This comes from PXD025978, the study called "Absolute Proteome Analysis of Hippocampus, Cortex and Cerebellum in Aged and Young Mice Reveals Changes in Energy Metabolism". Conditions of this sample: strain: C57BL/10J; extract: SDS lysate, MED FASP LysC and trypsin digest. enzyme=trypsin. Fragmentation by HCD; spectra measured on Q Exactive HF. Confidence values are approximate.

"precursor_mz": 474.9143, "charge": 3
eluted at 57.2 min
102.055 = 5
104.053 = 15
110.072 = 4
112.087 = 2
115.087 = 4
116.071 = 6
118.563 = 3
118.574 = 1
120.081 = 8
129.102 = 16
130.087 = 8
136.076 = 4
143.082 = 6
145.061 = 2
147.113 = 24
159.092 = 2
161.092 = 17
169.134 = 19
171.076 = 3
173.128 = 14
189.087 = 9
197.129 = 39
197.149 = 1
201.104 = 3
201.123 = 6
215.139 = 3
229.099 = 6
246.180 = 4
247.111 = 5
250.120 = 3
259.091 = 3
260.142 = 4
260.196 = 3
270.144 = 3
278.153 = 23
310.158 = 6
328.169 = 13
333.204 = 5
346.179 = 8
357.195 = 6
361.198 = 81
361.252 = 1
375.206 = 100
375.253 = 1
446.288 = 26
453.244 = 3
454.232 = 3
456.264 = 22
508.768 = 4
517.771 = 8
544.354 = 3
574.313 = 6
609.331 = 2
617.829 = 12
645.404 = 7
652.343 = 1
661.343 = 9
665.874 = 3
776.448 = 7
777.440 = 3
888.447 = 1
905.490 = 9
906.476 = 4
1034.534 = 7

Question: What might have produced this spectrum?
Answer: TSSLEEMTQRLK
How sure: 99%

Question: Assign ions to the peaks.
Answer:
102.055  Imm-E
104.053  Imm-M
112.087  Imm-R-NH3
129.102  y1-H2O
130.087  y1-NH3
147.113  y1
161.092  a2
171.076  b2-H2O
189.087  b2
260.196  y2
453.244  y7++
508.768  y8-H2O++
517.771  y8++
544.354  y4
574.313  y9++
617.829  y10++
645.404  y5
652.343  y11-H2O++
661.343  y11++
776.448  y6
888.447  y7-NH3
905.490  y7
1034.534  y8

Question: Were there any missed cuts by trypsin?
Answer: Yes, 1: after R10.

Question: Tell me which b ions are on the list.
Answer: b2.

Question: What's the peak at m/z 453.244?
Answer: The ion y7++ gives the peak at m/z 453.244; it corresponds to the last 7 residues (EMTQRLK), charge 2+.

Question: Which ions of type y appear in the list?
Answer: y1, y2, y4, y5, y6, y7, y8, y9, y10 and y11.